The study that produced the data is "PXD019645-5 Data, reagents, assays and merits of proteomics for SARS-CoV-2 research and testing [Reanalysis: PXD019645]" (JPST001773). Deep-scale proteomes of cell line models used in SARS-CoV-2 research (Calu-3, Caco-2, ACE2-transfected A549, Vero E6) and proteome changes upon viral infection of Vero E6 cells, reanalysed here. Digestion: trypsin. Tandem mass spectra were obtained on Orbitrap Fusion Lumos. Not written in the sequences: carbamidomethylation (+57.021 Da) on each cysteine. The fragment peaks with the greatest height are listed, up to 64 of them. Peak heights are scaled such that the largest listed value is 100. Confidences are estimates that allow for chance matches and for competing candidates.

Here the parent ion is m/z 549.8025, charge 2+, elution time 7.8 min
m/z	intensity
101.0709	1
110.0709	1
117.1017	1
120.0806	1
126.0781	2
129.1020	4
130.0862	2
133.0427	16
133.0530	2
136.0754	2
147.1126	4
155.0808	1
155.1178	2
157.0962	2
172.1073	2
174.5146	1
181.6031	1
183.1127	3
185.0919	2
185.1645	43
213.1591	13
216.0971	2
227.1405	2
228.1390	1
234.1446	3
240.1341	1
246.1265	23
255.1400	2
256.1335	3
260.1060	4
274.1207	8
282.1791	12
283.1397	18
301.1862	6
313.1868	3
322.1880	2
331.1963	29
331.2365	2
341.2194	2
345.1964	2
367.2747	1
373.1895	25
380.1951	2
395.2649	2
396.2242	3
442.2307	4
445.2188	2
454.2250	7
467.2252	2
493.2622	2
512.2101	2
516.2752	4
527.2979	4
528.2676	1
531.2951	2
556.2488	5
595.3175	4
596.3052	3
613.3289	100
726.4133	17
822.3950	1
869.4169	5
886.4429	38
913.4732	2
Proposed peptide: LVCLPGQPSK
Confidence: 0.99
Modifications: only the fixed ones
Theoretical neutral mass: 1097.5903 Da
Share of listed intensity explained: 82%
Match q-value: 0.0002
Ions assigned:
imm. Q 101.0709
y1-H2O 129.1020
y1-NH3 130.0862
imm. C(cam) 133.0427
y1 147.1126
int. PG 155.0808
int. PS-CO 157.0962
int. PS 185.0919
a2 185.1645
b2 213.1591
y2 234.1446
int. CL-CO 246.1265
int. VC 260.1060
int. CL 274.1207
int. PGQ 283.1397
y3-H2O 313.1868
y3 331.1963
a3 345.1964
b3 373.1895
int. PGQP 380.1951
int. LPGQ 396.2242
y4-NH3 442.2307
int. PGQPS 467.2252
y9(2+) 493.2622
y5 516.2752
y6-H2O 595.3175
y6-NH3 596.3052
y6 613.3289
y7 726.4133
y8-NH3 869.4169
y8 886.4429